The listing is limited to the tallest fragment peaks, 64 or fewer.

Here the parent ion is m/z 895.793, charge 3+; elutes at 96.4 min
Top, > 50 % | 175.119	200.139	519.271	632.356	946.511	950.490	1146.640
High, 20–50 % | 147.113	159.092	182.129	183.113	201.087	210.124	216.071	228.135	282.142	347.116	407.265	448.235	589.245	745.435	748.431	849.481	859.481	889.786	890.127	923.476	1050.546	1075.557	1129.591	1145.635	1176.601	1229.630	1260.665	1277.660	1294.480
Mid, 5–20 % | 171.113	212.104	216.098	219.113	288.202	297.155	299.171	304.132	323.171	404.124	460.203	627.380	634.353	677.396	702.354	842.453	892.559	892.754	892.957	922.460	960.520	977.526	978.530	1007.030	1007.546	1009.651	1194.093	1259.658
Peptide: QVAEGTSISEMWQNDLRPLLIER (confidence 0.90)
Mods: none
Molecular formula: C116H189N33O38S
Theoretical neutral mass: 2684.3592 Da
Share of listed intensity explained: 30%
Cleavages seen: 9 of 22
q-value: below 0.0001
From protein: Glutaminyl-peptide cyclotransferase (QPCT, Q28120)
Taxon: Bos taurus
Precursor neutral mass: 2684.357 Da
Assignments:
mz,ion
159.09,immonium W
175.12,y1
200.14,a2
210.12,b2-H2O
228.14,b2
282.14,b3-NH3
299.17,b3
842.45,y13^2+
889.79,precursor-H2O^3+
890.13,precursor-NH3^3+
950.49,y15^2+
1007.03,y16^2+
1009.65,y8
1050.55,y17^2+
1129.59,y19^2+
1194.09,y20^2+
1229.63,y21^2+
Likely interfering peptide: FAAEEFKVPAATSAIITNDGIGINPAQTAGNVFLK [z=4] - y1 147.11, b2 219.11, y3 407.27, y6 677.40, y7 748.43, y8 849.48, b8 922.46, y11 1145.64

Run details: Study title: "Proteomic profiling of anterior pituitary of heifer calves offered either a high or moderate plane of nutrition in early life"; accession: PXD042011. The sample was taken from Bos taurus. The sample: material: anterior pituitary; time: 21 weeks of age. Enzymatic digestion was performed using trypsin. Mass spectrometer: Q Exactive HF. Fragmentation method: HCD.